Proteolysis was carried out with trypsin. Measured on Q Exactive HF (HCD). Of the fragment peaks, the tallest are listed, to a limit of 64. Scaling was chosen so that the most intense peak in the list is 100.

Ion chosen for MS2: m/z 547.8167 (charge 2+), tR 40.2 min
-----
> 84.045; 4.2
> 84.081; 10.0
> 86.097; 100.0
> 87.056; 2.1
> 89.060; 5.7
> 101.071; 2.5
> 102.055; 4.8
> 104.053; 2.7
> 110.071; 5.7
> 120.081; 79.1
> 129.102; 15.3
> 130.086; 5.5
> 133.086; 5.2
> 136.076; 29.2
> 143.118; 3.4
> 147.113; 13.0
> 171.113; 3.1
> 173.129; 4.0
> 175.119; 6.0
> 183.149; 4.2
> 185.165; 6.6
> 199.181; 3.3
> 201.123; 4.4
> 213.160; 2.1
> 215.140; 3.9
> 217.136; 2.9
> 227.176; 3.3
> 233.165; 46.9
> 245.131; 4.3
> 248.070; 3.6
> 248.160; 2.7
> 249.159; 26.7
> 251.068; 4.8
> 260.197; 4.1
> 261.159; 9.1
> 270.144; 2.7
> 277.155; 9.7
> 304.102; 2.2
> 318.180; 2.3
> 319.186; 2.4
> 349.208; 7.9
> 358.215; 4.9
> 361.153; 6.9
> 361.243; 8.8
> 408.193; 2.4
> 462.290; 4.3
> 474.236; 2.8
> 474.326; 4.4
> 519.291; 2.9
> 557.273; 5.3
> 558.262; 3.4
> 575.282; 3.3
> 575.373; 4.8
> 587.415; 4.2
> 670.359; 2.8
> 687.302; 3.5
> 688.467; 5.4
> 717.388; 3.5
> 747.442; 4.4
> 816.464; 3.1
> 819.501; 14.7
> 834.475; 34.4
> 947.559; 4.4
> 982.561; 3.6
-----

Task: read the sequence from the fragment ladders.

Neutral mass 1093.619 Da (precursor m/z 547.8167, 2+).

With water plus a proton (19.018) as the starting point, the y ladder from the C-terminus reads:
y1 147.113: +128.095 = K
y2 260.197: +113.084 = L/I
y3 361.243: +101.046 = T
y4 474.326: +113.083 = L/I
y5 587.415: +113.089 = L/I
y6 747.442: +160.027 = C(+57.02)
y7 834.475: +87.033 = S
y8 947.559: +113.084 = L/I
Last y -> MH+ (whole peptide): 147.07 = F

Peptide matched to the spectrum: FLSC(cam)LLTLK, computed mass 1093.621 Da. Caveat: nothing in these steps tells L from I.

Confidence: 99%
Explained peaks: 84.081 (immonium K-17), 86.097 (immonium L/I), 120.081 (immonium F), 129.102 (y1-18), 130.086 (y1-17), 147.113 (y1), 173.129 (int(LS-28)), 199.181 (int(LL-28)), 201.123 (int(LS)), 215.140 (int(LT)), 227.176 (int(LL)), 233.165 (a2), 248.070 (int(SC(cam))), 260.197 (y2), 261.159 (b2), 361.153 (int(LSC(cam))), 361.243 (y3), 474.236 (int(LSC(cam)L)), 474.326 (y4), 587.415 (y5), 747.442 (y6), 816.464 (y7-18), 834.475 (y7), 947.559 (y8)
Likely also present: LYMLLITTK/2 at m/z 548.33, with 248.160 (y2), 277.155 (b2), 349.208 (y3), 408.193 (b3), 462.290 (y4), 575.373 (y5), 819.501 (y7), 982.561 (y8)